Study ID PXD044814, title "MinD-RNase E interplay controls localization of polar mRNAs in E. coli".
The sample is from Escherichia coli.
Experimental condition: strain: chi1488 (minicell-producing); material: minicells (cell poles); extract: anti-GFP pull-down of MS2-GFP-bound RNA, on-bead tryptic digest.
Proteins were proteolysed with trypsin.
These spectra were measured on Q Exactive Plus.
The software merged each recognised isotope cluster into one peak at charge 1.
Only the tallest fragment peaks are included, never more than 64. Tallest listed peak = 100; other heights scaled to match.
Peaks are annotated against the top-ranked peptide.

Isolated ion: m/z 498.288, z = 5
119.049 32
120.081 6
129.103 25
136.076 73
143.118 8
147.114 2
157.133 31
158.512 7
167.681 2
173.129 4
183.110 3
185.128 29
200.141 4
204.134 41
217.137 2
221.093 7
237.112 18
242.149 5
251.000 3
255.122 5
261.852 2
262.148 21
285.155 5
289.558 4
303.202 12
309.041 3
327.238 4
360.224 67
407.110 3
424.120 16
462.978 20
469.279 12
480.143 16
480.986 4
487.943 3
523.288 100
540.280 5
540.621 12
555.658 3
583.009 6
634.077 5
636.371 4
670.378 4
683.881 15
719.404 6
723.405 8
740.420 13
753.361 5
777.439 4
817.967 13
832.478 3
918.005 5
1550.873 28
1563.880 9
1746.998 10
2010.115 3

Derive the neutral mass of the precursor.
Take the m/z, subtract 1.00728, multiply what remains by 5, and you get 2486.404 Da.

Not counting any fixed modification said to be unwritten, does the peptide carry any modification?
No, none.

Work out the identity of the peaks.
129.103 y1-H2O, 136.076 Y immonium, 147.114 y1, 157.133 a2, 185.128 b2, 204.134 y2, 221.093 int YG, 242.149 b3, 262.148 y5²⁺, 285.155 int GIN, 303.202 y3, 360.224 y4, 469.279 b5, 523.288 y5, 636.371 y6, 683.881 b13²⁺, 723.405 y7, 740.420 b14²⁺, 832.478 b16²⁺, 918.005 b18-NH3²⁺, 1550.873 b15, 1746.998 b17-H2O

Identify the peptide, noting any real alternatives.
IAGINIPDHKHAVIALTSIYGVGK (99%)

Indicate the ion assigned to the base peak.
m/z 523.288 corresponds to y5, i.e. the last 5 residues (YGVGK), charge 1+.

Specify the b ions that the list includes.
b2, b3, b5, b13, b14, b15 and b16.

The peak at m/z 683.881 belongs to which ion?
m/z 683.881 is b13²⁺: the first 13 residues (IAGINIPDHKHAV), charge 2+.

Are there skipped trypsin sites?
After K10; 1 in total.